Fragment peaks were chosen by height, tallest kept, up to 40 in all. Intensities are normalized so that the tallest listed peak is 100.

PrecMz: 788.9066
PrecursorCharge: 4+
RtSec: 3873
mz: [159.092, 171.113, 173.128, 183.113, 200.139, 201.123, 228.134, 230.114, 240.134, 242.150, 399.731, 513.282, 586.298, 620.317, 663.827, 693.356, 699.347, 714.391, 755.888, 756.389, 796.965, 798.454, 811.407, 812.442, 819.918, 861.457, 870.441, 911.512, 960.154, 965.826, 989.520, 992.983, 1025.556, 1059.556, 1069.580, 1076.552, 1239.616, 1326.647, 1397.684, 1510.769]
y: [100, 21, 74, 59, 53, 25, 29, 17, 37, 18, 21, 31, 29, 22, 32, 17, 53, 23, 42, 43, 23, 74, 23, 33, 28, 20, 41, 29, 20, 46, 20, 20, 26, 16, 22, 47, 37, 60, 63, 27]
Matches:
* GSLPTVGRAMVVNMTQLASYSQFKTYFR: firm, 99%
PTMs: none
Molecular formula: C141H222N38O40S2
Monoisotopic mass: 3151.5947 Da
Explained intensity: 65%
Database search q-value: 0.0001
Residues whose order the peaks leave open: G1-L3, P4-V11, N13-M14, T25-R28
Marked peaks:
173.13 → int(SL-CO)
183.11 → int(SL-H2O)
201.12 → int(SL)
230.11 → int(TQ)
240.13 → b(3)-H2O
242.15 → int(QL)
586.30 → y(4)
620.32 → y(9)++
663.83 → y(10)++
699.35 → y(11)++
714.39 → y(5)
755.89 → y(12)++
756.39 → y(12)++ isotope
811.41 → y(13)-NH3++
819.92 → y(13)++
861.46 → y(6)
870.44 → y(14)++
965.83 → y(25)+++
989.52 → y(7)
992.98 → y(16)++
1069.58 → b(11)
1076.55 → y(8)
1239.62 → y(9)
1326.65 → y(10)
1397.68 → y(11)
1510.77 → y(12)

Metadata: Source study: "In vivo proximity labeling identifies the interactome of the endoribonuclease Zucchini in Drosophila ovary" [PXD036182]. Source organism: Drosophila melanogaster. Proteins were subjected to digestion with trypsin. Acquired on Orbitrap Eclipse with HCD.